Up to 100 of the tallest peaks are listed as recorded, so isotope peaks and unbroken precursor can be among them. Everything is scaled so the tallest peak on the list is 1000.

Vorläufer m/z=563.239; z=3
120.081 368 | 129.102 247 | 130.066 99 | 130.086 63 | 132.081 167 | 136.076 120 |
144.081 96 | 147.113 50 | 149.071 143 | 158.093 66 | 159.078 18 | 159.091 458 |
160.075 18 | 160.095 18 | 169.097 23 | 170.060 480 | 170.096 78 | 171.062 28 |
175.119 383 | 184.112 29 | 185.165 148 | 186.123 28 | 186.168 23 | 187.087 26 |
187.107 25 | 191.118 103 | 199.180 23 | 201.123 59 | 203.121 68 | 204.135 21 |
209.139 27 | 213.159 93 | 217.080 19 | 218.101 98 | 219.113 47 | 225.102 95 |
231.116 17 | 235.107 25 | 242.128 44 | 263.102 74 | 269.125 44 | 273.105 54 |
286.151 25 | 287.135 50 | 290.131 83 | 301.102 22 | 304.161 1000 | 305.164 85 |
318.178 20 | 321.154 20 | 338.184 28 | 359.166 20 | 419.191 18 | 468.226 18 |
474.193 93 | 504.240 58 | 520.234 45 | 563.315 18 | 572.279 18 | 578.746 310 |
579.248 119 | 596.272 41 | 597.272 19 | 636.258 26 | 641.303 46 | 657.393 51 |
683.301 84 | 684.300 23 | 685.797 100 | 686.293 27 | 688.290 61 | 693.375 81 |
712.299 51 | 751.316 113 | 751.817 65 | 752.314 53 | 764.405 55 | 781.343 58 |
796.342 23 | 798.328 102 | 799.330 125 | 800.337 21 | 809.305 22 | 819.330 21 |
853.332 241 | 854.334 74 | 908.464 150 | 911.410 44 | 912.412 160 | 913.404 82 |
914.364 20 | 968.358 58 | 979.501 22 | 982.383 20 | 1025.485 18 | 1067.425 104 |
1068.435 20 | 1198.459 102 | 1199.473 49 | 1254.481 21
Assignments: y1 (175.119), y2 (304.161), y3 (419.191), y4 (520.234), y5 (683.301), y6 (798.328), y9++ (578.746), y10++ (636.258), y11++ (685.797), y12++ (751.316), y1-NH3 (158.093), y2-H2O (286.151), y2-NH3 (287.135), y10-NH3 (1254.481), a2 (290.131), int DSR (359.166), int DSRD (474.193), immonium Y (136.076), immonium W (159.091), immonium W M+1 (160.095), y2 M+1 (305.164), y9++ M+1 (579.248), y5 M+1 (684.300), y11++ M+1 (686.293), y12++ M+1 (751.817), y12++ M+2 (752.314)
Call: WMVDSRDDYTDER
Match confidence: 0.99
Formula: C70H102N20O27S
Intensity explained: 41%
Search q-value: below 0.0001
Protein match: Succinate dehydrogenase [ubiquinone] iron-sulfur subunit, mitochondrial (DPMN_124049, A0A9D4JRV0)
Residues the ladder does not order: S5-D7

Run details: The sample under study is from Dreissena polymorpha. Peptides were produced with trypsin as the protease. Source instrument: Q Exactive HF.